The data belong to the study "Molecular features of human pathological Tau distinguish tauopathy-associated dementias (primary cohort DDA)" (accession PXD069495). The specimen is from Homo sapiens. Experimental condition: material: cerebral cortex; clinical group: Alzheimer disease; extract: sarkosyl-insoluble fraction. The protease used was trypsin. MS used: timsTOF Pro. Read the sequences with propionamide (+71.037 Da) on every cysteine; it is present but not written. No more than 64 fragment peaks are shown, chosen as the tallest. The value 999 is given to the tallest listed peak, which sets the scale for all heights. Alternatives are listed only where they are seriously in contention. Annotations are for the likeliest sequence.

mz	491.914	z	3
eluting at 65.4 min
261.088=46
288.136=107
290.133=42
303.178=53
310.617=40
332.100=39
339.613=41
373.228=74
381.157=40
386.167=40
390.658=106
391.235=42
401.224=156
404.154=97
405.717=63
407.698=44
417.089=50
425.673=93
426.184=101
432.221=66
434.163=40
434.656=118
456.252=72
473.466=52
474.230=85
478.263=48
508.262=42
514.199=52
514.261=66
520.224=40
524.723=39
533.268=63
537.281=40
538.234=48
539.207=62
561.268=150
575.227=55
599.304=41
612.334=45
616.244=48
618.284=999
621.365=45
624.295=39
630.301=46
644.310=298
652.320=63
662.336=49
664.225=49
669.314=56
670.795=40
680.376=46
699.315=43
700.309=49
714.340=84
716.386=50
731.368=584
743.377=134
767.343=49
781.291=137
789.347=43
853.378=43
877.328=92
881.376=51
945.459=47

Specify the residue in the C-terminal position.
Arginine, symbol R.

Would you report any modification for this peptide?
Nope.

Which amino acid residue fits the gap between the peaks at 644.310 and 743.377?
The spacing of 99.067 matches valine (V), whose residue mass is 99.068.

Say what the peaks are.
288.136: b(3)
303.178: y(2)
373.228: a(4)
401.224: b(4)
432.221: y(3)
561.268: y(4)
618.284: y(5)
644.310: b(6)
714.340: y(6)-NH3
731.368: y(6)
743.377: b(7)
945.459: y(8)

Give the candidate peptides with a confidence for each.
MGVIQDVLGEEQR
Conf.: almost certain, 99%

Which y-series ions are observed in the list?
y2, y3, y4, y5, y6 and y8.